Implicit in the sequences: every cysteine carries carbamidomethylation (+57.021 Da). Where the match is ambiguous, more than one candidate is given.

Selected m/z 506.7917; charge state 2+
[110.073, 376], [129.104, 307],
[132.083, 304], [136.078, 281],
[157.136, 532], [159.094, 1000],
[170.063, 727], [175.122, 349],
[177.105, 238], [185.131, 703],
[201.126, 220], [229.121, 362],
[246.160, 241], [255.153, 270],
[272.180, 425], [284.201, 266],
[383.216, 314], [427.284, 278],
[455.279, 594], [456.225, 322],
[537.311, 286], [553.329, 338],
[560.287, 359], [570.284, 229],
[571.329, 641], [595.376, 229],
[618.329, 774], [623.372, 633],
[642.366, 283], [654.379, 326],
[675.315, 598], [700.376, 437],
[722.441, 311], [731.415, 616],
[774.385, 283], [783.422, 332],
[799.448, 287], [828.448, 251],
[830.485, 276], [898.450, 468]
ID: IAWAPVEAR, probability 99%
PTMs: none
Chemical formula: C47H73N13O12
Theoretical neutral mass: 1011.5502 Da
Precursor mass error: +18.4 ppm
Explained intensity: 25%
Bond coverage: 5 of 8
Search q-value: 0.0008
Measured neutral mass: 1011.569 Da
Residues whose order the peaks leave open: I1-A2, P5-E7
Peak labels:
157.136 → a2+
159.094 → imm. W
175.122 → y1+
185.131 → b2+
246.160 → y2+
571.329 → y5+
642.366 → y6+
828.448 → y7+

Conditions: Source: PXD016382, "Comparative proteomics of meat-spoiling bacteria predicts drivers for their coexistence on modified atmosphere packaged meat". Conditions of this sample: material: bacterial cells; medium: meat simulation medium; time: exponential growth phase. Digested with trypsin. The measurements used Q Exactive HF-X as the mass spectrometer and HCD for fragmentation.